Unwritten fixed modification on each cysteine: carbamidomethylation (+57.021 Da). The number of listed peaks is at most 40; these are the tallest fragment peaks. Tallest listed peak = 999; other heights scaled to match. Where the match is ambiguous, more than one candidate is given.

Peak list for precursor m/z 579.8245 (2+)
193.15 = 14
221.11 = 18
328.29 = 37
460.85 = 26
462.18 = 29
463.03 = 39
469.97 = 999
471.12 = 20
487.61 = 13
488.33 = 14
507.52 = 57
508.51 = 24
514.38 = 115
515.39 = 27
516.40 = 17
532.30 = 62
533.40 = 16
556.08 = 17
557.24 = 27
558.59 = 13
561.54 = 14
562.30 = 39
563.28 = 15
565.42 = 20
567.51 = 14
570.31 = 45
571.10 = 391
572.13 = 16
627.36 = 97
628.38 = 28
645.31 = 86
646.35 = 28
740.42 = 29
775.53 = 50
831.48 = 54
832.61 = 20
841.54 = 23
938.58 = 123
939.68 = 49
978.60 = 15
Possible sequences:
- GYPTLLWFR[Label:13C(6)]: confident, 99%
Mods: a heavy SILAC label on R9
Chemical formula: C52[13C]6H81N13O12
Calculated mass: 1157.6329 Da
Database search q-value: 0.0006
Protein's organism: Mus musculus
Measured neutral mass: 1157.634 Da
Order taken from the database: G1-Y2, F8-R9
Marked peaks:
193.15	a(2)
221.11	b(2)
328.29	y(2)
460.85	y(7)-H2O++
469.97	y(7)++
514.38	y(3)
515.39	y(3) isotope
532.30	b(5)
533.40	b(5) isotope
571.10	precursor-H2O++
627.36	y(4)
645.31	b(6)
646.35	b(6) isotope
740.42	y(5)
831.48	b(7)
832.61	b(7) isotope
841.54	y(6)
938.58	y(7)
939.68	y(7) isotope

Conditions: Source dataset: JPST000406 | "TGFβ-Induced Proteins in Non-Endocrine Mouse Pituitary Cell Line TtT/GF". Taxon: Mus musculus. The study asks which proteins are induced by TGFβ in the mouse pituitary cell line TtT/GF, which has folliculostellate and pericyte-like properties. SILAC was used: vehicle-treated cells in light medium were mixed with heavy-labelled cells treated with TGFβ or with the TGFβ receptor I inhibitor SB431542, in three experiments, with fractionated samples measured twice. Sample conditions: strain: TtT/GF; material: cultured cells; silac mix: vehicle (light) and TGFβ (heavy); fraction: fraction 23. enzyme=trypsin. MS instrument: LTQ Orbitrap. Fragment m/z values are accurate only to about 0.5.